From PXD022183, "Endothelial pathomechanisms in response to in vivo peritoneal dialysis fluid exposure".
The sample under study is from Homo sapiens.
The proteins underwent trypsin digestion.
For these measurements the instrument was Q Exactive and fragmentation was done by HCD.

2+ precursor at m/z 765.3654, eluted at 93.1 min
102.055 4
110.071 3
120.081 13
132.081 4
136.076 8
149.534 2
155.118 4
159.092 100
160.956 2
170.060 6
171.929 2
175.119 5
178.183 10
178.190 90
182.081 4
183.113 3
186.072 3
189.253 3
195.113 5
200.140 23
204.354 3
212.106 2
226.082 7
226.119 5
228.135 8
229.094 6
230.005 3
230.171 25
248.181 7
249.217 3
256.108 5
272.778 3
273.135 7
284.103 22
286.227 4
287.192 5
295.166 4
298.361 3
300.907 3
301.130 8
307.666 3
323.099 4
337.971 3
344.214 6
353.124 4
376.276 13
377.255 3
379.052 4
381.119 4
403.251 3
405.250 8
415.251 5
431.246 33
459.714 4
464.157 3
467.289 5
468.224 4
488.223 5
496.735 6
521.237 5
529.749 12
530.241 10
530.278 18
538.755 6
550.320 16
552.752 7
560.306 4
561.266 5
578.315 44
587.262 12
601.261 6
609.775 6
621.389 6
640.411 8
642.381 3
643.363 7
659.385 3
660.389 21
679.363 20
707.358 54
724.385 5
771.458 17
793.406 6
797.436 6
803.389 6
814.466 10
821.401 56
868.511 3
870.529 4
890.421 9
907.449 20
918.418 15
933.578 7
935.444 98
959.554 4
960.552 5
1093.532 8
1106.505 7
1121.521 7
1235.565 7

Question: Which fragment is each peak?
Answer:
182.08 → y1
295.17 → y2
287.19 → b1
344.21 → b2
431.25 → b3
578.32 → b4
707.36 → b5
821.40 → b6
935.44 → b7
1121.52 → b8
1235.57 → b9
560.31 → b4-H2O
803.39 → b6-H2O
918.42 → b7-NH3
403.25 → a3
550.32 → a4
679.36 → a5
793.41 → a6
907.45 → a7
1093.53 → a8
200.14 → internal NI-CO
228.14 → internal NI
229.09 → internal NN
273.14 → internal NW-CO
301.13 → internal NW
102.06 → imm(E)
120.08 → imm(F)
136.08 → imm(Y)
159.09 → imm(W)
230.17 → intact tag

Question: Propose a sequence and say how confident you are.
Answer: [TMT6plex]-GGSFENNWNIY, probability 99%

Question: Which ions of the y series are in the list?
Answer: y1 and y2.

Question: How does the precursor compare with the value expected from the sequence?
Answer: We calculate m/z 765.3648, so the error is +0.8 ppm.

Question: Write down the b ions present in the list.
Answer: b1, b2, b3, b4, b5, b6, b7, b8 and b9.

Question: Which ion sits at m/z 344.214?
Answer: You are looking at b2 at m/z 344.214, which corresponds to the first 2 residues (GG), charge 1+.